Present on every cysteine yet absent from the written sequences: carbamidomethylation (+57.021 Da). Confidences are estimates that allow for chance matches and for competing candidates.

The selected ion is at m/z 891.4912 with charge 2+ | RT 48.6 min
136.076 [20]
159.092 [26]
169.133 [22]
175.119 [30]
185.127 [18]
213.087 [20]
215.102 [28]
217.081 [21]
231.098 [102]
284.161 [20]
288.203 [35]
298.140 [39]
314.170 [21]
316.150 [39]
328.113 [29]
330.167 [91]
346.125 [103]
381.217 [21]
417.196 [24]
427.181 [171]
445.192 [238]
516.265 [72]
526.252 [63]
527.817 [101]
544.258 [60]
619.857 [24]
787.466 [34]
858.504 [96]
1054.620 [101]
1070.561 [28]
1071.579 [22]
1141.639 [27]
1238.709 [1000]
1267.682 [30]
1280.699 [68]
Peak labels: y1 (175.119), y2 (288.203), y7 (787.466), y8 (858.504), y10 (1054.620), y10++ (527.817), y12 (1238.709), y12++ (619.857), b2 (215.102), b3 (316.150), b4 (445.192), b5 (544.258), b3-H2O (298.140), b4-H2O (427.181), b5-H2O (526.252), a4 (417.196), a5 (516.265), TE-H2O internal (213.087), DT internal (217.081), TE internal (231.098), VPS internal (284.161), DTE-H2O internal (328.113), TEV internal (330.167), DTE internal (346.125)
Proposed peptide: VDTEVPSPVAGTVLEIR
Reliability: high
Modifications: none
Molecular formula: C78H132N20O27
Bonds covered: 9 of 16
Protein match: Dihydrolipoamide acetyltransferase component of pyruvate dehydrogenase complex (RAM_11045, A0A9R0NU52)
Neutral mass: 1780.968 Da
Residues the ladder does not order: V1-D2, P6-S7, P8-V9, G11-E15

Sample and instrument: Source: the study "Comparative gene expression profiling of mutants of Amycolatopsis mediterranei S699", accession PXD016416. The sample originates from Amycolatopsis mediterranei S699. Recorded for this sample: material: cells. Protein digestion was performed with trypsin. The instrument was Q Exactive.